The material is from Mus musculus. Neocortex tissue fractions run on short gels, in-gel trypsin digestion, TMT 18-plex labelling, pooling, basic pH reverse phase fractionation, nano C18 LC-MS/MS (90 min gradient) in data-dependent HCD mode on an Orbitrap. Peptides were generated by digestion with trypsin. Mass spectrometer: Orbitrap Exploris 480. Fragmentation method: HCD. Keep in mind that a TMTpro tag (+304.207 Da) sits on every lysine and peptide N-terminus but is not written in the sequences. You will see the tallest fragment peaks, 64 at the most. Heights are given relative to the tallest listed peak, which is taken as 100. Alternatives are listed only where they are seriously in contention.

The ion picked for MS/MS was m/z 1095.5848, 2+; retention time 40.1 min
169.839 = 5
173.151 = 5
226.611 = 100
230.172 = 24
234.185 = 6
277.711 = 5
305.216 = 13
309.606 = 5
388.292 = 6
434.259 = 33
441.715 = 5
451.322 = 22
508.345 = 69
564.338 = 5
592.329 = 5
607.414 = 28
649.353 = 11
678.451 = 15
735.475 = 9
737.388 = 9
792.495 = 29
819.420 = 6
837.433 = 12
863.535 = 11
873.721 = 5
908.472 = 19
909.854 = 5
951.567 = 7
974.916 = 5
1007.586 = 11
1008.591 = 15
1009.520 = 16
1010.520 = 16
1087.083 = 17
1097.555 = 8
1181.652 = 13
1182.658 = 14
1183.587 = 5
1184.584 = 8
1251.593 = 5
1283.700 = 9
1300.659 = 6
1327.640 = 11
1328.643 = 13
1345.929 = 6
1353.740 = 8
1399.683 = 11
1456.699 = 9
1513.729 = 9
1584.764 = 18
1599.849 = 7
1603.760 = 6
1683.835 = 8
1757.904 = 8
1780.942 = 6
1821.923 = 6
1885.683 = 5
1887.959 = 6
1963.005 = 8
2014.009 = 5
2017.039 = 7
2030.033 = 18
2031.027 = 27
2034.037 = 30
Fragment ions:
y2 508.35
b1 434.26
y6 792.50
y3 607.41
y1 451.32
b7 908.47
precursor-NH3++ 1087.08
b8 isotope 1010.52
b8 1009.52
y4 678.45
y11 isotope 1182.66
b12 isotope 1328.64
intact tag 305.22
y11 1181.65
b6 837.43
b12 1327.64
b4 649.35
y9 1007.59
y7 863.54
y5 735.48
b10 isotope 1184.58
y13 1353.74
b6-H2O 819.42
b10 1183.59
b3 592.33
a3 564.34
Peptide: EGTGSTATSSGSAGGAVGK (confidence 99%)
PTMs: only the fixed ones
Molecular formula: C77[13C]14H154N22[15N]4O35
Theoretical neutral mass: 2189.1421 Da
Mass error: +5.9 ppm
Cleavages seen: 14 of 18
Order not shown by the fragments: G2-T3, S5-T6, G11-S12